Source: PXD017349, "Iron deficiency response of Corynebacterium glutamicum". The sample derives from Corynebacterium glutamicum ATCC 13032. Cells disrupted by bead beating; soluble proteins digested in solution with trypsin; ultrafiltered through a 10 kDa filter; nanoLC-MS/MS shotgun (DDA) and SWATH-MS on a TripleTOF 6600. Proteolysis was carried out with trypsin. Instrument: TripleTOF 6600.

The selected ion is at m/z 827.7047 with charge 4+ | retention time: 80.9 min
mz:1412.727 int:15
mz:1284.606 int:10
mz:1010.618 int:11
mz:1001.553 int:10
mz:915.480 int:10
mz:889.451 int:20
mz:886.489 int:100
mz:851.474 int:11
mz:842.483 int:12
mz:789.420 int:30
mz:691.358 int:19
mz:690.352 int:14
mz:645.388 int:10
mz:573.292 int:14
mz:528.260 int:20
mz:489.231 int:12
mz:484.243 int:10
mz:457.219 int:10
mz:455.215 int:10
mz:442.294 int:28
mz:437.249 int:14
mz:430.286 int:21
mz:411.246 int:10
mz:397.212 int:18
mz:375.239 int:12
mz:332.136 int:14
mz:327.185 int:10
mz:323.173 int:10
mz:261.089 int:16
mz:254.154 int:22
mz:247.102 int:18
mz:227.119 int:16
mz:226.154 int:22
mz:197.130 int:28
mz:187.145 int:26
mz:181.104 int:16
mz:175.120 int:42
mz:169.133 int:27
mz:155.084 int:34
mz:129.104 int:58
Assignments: 175.120 y1 | 430.286 y4 | 690.352 y6 | 789.420 y7 | 886.489 y8 | 442.294 b4 | 197.130 b2-H2O | 187.145 a2
Candidates: {"TLKVIQPVEATDRFSPTTPGVALPVMEAIAR": "60%"}
Observed mass: 3306.790 Da